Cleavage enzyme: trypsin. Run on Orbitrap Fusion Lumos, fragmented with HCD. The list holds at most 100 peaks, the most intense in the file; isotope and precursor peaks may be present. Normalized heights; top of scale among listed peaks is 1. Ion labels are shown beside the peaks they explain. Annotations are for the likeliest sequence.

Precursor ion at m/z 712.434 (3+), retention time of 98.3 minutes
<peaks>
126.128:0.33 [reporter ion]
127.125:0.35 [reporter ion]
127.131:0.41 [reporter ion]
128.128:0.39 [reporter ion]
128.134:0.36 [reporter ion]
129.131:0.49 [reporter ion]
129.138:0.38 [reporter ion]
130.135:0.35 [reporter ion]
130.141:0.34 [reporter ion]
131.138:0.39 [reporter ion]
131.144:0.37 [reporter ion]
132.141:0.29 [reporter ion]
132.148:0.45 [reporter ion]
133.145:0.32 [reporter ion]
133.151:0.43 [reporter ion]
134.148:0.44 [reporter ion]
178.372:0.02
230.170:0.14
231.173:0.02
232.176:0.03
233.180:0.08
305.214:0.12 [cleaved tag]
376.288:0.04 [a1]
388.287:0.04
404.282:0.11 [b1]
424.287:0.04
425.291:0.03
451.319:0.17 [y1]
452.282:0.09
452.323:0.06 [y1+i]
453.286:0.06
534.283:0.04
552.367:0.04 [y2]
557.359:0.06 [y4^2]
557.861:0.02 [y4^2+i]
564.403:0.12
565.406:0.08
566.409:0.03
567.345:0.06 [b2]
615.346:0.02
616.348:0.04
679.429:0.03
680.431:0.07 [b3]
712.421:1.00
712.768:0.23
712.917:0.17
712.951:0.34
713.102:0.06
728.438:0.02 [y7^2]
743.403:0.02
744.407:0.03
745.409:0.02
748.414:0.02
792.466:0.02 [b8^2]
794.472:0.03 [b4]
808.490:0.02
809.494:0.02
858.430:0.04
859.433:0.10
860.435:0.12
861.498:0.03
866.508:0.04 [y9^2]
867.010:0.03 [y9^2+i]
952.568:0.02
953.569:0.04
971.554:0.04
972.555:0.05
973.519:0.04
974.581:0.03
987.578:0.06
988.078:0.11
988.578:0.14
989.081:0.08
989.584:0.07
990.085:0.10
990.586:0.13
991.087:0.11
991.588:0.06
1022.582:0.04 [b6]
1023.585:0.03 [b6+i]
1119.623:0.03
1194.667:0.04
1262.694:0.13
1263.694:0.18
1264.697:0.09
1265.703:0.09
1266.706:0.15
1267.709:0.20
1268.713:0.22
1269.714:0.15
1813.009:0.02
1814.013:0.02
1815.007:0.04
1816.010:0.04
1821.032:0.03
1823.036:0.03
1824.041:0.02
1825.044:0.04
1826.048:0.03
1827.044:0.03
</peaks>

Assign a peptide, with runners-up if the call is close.
1. (+304.21)-VYINLDK(+304.21)ETK(+304.21) (0.99)

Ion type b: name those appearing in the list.
b1, b2, b3, b4, b6 and b8.

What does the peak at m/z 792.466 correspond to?
The ion at m/z 792.466 is b8^2, corresponding to the first 8 residues (VYINLDKE), charge 2+.